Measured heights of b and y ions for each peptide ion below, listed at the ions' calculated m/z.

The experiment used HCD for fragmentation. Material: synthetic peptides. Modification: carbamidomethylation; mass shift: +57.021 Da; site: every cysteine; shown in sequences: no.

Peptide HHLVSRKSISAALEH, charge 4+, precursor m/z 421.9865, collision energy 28
138.066 ... 3 (b2^2+)
156.077 ... 100 (y1)
199.605 ... 3 (y3^2+)
235.124 ... 8 (y4^2+)
244.142 ... 2 (b4^2+)
270.642 ... 4 (y5^2+)
275.125 ... 32 (b2)
285.119 ... 25 (y2)
314.158 ... 5 (y6^2+)
315.851 ... 3 (b8^3+)
353.545 ... 8 (b9^3+)
365.709 ... 1 (b6^2+)
382.556 ... 9 (b10^3+)
388.209 ... 11 (b3)
398.203 ... 40 (y3)
406.235 ... 13 (b11^3+)
429.756 ... 5 (b7^2+)
429.914 ... 5 (b12^3+)
467.609 ... 1 (b13^3+)
469.241 ... 58 (y4)
470.940 ... 4 (y13^3+)
473.272 ... 13 (b8^2+)
510.623 ... 6 (b14^3+)
516.627 ... 23 (y14^3+)
529.815 ... 13 (b9^2+)
540.278 ... 27 (y5)
556.315 ... 2 (y10^2+)
573.331 ... 9 (b10^2+)
599.831 ... 9 (y11^2+)
608.849 ... 10 (b11^2+)
627.310 ... 17 (y6)
644.368 ... 14 (b12^2+)
649.365 ... 4 (y12^2+)
700.910 ... 4 (b13^2+)
705.907 ... 1 (y13^2+)
730.411 ... 2 (b6)

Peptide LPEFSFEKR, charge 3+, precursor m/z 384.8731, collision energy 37
175.119 ... 87 (y1)
211.144 ... 3 (b2)
290.166 ... 11 (y4^2+)
303.214 ... 100 (y2)
333.682 ... 15 (y5^2+)
407.216 ... 8 (y6^2+)
432.257 ... 47 (y3)
471.738 ... 2 (y7^2+)
520.264 ... 1 (y8^2+)
579.325 ... 38 (y4)
666.357 ... 97 (y5)
813.425 ... 71 (y6)
942.468 ... 44 (y7)

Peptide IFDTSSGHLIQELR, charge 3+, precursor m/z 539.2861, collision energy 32
175.119 ... 10 (y1)
261.160 ... 13 (b2)
288.203 ... 28 (y2)
376.187 ... 4 (b3)
417.246 ... 7 (y3)
454.769 ... 15 (y7^2+)
483.280 ... 9 (y8^2+)
526.796 ... 15 (y9^2+)
545.304 ... 26 (y4)
570.312 ... 29 (y10^2+)
620.836 ... 46 (y11^2+)
658.388 ... 40 (y5)
678.349 ... 100 (y12^2+)
751.884 ... 64 (y13^2+)
771.472 ... 35 (y6)
845.379 ... 5 (b8)
908.531 ... 11 (y7)
958.463 ... 3 (b9)
965.553 ... 13 (y8)
1052.585 ... 11 (y9)
1139.617 ... 8 (y10)
1240.664 ... 2 (y11)

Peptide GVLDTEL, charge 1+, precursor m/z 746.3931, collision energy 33
132.102 ... 6 (y1)
157.097 ... 100 (b2)
261.145 ... 28 (y2)
270.181 ... 58 (b3)
362.192 ... 36 (y3)
385.208 ... 49 (b4)
477.219 ... 9 (y4)
486.256 ... 53 (b5)
590.303 ... 8 (y5)
615.298 ... 23 (b6)

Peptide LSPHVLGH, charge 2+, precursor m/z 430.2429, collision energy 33
156.077 ... 100 (y1)
201.123 ... 10 (b2)
213.098 ... 29 (y2)
281.658 ... 68 (y5^2+)
326.182 ... 30 (y3)
330.185 ... 80 (y6^2+)
373.701 ... 11 (y7^2+)
425.251 ... 47 (y4)
435.235 ... 6 (b4)
534.303 ... 4 (b5)
562.310 ... 33 (y5)
659.362 ... 19 (y6)